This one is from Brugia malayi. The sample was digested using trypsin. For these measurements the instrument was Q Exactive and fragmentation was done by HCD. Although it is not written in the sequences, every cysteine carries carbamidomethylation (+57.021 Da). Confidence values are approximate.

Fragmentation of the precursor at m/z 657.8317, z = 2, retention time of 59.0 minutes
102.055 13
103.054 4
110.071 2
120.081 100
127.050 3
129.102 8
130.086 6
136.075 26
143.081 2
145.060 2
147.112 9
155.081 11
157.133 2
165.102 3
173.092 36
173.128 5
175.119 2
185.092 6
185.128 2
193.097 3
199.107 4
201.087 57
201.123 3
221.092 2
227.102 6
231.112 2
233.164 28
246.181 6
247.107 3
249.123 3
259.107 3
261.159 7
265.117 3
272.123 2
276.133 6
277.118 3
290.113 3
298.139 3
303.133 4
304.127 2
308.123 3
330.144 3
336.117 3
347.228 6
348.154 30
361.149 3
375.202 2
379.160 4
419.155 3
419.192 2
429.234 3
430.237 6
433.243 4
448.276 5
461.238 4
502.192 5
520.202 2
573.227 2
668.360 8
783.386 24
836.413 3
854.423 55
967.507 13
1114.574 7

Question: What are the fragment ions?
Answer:
y1 +K 147.112
y2 +V 246.181
y3 +T 347.228
y4 +T 448.276
y6 +GY 668.360
y7 +D 783.386
y8 +A 854.423
y9 +I 967.507
y10 +F 1114.574
b2 +AE 201.087
b3 +F 348.154
b4 +I 461.238
y1-18 129.102
y1-17 130.086
y8-18 836.413
b3-18 330.144
a2 173.092
a4 433.243
int. IA-28 157.133
int. TV-28 173.128
int. IA 185.128
int. GY-28 193.097
int. TV 201.123
int. GY 221.092
int. FI-28 233.164
int. YT-18 247.107
int. EF-28 249.123
int. EF-18 259.107
int. FI 261.159
int. YT 265.117
int. EF 277.118
int. DGY 336.117
immonium E 102.055
immonium F 120.081
immonium Y 136.075

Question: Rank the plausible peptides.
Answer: AEFIADGYTTVK (confidence 99%)

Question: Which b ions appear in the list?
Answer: b2, b3 and b4.